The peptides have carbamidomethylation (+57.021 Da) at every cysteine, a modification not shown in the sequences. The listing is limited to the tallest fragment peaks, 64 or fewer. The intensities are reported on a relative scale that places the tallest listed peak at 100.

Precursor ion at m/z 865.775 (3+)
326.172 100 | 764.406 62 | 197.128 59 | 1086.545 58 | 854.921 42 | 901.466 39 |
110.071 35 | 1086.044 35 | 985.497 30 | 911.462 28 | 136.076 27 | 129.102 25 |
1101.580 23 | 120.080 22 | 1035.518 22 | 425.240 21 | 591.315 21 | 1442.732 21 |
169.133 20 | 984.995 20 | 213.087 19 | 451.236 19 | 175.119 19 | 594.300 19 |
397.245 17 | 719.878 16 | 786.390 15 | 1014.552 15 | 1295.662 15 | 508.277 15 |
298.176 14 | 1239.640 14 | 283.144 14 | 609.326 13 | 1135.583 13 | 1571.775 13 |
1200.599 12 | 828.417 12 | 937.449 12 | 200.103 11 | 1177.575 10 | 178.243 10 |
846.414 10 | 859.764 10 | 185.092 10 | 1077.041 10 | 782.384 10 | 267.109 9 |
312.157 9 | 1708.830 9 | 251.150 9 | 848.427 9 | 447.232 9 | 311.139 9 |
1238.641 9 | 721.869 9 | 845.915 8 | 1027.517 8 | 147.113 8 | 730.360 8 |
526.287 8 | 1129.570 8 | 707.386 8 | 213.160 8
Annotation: 175.119 y1, 447.232 y4, 594.300 y5, 707.386 y6, 764.406 y7, 901.466 y8, 451.236 y8++, 1014.552 y9, 1101.580 y10, 1238.641 y11, 1295.662 y12, 1442.732 y13, 721.869 y13++, 1571.775 y14, 786.390 y14++, 1708.830 y15, 854.921 y15++, 911.462 y16++, 984.995 y17++, 1035.518 y18++, 1086.044 y19++, 1135.583 y20++, 197.128 b2, 326.172 b3, 425.240 b4, 526.287 b5, 845.915 y15-H2O++, 846.414 y15-NH3++, 1077.041 y19-H2O++, 508.277 b5-H2O, 609.326 b6-H2O, 782.384 b14-H2O++, 169.133 a2, 298.176 a3, 397.245 a4, 859.764 precursor-H2O+++, 251.150 LH internal, 267.109 HE internal, 110.071 immonium H, 120.080 immonium F, 985.497 y17++ 13C, 1086.545 y19++ 13C
Likeliest peptide: (+26.02)-LGEVTTFLHEFGHSLHGIFANSR (90%)
Monoisotopic mass: 2594.3030 Da | Backbone bonds with an ion: 19 of 22 | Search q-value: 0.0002 | Order not fixed by the main ion series: L1-G2, A20-S22

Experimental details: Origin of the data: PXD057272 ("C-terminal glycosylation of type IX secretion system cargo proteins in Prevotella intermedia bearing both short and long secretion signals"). The biological material was derived from Prevotella intermedia ATCC 25611 = DSM 20706. Enzyme used for proteolysis: trypsin. Mass spectrometer: Orbitrap Fusion Lumos.